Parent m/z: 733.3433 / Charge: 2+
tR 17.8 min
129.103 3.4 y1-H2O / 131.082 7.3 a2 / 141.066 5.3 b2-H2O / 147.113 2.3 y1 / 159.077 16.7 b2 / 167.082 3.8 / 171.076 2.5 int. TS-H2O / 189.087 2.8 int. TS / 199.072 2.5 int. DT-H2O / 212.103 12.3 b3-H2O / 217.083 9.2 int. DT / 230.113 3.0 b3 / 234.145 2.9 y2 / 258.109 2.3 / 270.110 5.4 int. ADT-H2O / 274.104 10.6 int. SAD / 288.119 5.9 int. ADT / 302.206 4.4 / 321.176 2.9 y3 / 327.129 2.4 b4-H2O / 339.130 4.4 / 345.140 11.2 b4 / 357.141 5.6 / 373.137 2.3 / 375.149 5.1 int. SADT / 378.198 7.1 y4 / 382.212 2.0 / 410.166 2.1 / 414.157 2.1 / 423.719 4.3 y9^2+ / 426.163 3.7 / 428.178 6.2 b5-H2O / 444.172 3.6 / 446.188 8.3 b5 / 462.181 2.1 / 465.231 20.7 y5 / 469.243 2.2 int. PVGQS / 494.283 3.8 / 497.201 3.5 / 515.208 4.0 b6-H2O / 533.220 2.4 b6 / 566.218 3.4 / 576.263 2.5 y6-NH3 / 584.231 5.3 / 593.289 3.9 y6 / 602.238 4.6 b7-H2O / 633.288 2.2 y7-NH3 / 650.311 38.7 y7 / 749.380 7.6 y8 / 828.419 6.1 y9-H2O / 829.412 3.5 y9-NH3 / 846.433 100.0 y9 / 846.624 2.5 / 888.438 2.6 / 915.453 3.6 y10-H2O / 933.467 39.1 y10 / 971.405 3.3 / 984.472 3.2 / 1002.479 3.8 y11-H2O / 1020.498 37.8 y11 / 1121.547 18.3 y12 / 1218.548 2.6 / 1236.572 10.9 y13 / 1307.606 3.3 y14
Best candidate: ASADTSSPVGQSGSSK (very strong)
Elemental formula: C57H96N18O27; Precursor error: +1.9 ppm; Intensity explained: 87%; Bonds covered: 14 of 15; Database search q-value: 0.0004; Precursor neutral mass: 1464.672 Da; Stretches of unproven order: A1-S2

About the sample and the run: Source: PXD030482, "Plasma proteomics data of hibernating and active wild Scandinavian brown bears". The origin of the sample is Ursus arctos arctos. Conditions of this sample: material: blood plasma (EDTA); extract: 50K MWCO filter permeate. Proteolytic enzyme: trypsin. The spectra come from Q Exactive HF, and fragmentation was by HCD.